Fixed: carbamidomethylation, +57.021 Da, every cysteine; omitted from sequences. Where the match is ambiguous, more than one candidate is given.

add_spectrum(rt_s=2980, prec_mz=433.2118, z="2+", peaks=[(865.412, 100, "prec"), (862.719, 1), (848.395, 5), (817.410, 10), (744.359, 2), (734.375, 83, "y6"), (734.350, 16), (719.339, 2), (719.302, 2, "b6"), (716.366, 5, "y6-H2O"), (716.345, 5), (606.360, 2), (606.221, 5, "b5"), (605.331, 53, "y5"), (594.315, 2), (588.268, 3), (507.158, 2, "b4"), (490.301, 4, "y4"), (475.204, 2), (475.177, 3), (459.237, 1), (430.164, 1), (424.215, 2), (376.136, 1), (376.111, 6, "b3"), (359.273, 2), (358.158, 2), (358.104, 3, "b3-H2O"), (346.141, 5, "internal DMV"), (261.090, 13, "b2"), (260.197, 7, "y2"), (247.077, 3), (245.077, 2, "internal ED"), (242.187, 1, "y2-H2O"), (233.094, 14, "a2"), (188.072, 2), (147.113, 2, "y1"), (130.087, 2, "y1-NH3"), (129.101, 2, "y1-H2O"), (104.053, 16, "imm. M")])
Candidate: MEDMVLK (prob. 99%)
Modifications: none
Monoisotopic mass: 864.4085 Da
Precursor mass error: +0.6 ppm
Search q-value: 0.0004
Protein match: Endophilin-B1 (D915_008330, A0A4E0QZU2)
Position in protein: 70-76
Measured neutral mass: 864.409 Da

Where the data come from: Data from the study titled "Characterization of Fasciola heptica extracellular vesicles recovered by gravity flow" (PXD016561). The sample derives from Fasciola hepatica. Sample conditions: material: extracellular vesicles from excretory-secretory products; time: adult stage, 5 h culture; extract: gravity flow dialysis isolation. Digestion enzyme: trypsin.